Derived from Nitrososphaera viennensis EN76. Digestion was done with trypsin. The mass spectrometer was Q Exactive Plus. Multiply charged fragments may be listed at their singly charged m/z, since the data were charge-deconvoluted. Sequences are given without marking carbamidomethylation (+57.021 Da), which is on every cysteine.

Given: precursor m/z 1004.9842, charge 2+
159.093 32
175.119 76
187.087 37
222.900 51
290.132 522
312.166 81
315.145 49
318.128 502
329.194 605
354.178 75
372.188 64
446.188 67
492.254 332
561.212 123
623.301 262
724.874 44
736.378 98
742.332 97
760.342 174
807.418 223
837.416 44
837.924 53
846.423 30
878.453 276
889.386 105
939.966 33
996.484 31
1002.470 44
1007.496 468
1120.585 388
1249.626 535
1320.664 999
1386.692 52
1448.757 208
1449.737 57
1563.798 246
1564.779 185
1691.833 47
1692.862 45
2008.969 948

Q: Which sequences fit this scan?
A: MWQDKAELEAALMYPGR [0.99]

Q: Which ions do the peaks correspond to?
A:
y1 175.119
y3 329.194
y4 492.254
y5 623.301
y6 736.378
y7 807.418
y8 878.453
y9 1007.496
y10 1120.585
y11 1249.626
y12 1320.664
y13 1448.757
y13++ 724.874
y14 1563.798
y15 1691.833
y15++ 846.423
b2 318.128
b3 446.188
b4 561.212
b6 760.342
b7 889.386
b8 1002.470
b12 1386.692
y3-NH3 312.166
y15-H2O++ 837.416
y15-NH3++ 837.924
b6-H2O 742.332
a2 290.132
p-NH3++ 996.484
p 2008.969
int WQ 315.145
int QDK 372.188
imm. W 159.093

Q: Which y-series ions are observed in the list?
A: y1, y3, y4, y5, y6, y7, y8, y9, y10, y11, y12, y13, y14 and y15.

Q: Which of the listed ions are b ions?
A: b2, b3, b4, b6, b7, b8 and b12.

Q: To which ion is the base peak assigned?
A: The ion y12 accounts for m/z 1320.664: the last 12 residues (AELEAALMYPGR), charge 1+.